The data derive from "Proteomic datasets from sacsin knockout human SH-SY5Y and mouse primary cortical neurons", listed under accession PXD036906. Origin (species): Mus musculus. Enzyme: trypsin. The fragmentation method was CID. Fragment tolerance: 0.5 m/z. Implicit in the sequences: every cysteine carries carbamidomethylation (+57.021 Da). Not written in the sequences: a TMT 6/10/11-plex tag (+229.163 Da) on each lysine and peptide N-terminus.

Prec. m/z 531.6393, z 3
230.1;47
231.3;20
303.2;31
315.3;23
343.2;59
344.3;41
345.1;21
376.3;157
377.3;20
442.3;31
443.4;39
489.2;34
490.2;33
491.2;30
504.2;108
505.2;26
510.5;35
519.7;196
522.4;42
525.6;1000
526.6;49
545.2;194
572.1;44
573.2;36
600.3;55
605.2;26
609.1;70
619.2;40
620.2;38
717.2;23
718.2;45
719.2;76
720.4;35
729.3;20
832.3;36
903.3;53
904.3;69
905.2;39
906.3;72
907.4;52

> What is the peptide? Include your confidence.
- VIWTGSDTQK - 99%

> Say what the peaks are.
p-H2O^3+ at 525.6; b8^2+ at 545.2; y1 at 376.3; y2 at 504.2; b2 at 442.3; y2 M+1 at 505.2; y1 M+1 at 377.3